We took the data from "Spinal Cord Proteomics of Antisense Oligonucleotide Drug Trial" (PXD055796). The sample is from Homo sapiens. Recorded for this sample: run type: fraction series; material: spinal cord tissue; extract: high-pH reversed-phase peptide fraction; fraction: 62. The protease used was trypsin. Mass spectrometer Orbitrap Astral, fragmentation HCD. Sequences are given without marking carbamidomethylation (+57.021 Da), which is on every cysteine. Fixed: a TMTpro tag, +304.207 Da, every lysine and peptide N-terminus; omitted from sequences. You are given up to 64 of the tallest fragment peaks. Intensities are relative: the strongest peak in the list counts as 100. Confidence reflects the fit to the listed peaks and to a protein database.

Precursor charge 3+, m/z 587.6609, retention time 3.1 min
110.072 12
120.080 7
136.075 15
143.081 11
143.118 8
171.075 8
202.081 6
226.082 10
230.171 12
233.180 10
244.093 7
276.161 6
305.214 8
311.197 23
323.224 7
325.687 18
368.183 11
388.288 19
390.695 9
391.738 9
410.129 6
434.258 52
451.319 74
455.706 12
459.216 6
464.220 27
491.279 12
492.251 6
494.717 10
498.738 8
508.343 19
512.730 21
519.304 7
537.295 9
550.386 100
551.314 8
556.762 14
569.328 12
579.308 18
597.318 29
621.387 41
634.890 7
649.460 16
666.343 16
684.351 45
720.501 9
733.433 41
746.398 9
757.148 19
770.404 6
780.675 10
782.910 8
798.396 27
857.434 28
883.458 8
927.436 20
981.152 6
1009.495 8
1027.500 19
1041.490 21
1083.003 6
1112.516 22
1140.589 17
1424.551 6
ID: EYSNENAVVK
Confidence in the match: secure
Molecular formula: C65[13C]14H127N15[15N]4O25
Precursor mass error: +0.4 ppm
Intensity explained: 48%
Backbone bonds with an ion: 9 of 9
Marked peaks: {"y2": 550.386, "y1": 451.319, "b1": 434.258, "b3": 684.351, "b2": 597.318, "b4": 798.396, "b7": 1112.516, "b6": 1041.490, "b5": 927.436, "b2-H2O": 579.308, "y3": 649.460, "b3-H2O": 666.343, "imm Y": 136.075, "a2": 569.328, "int(NE-H2O)": 226.082, "y4": 720.501, "intact tag": 305.214, "int(NE)": 244.093, "a4": 770.404, "int(SN)": 202.081}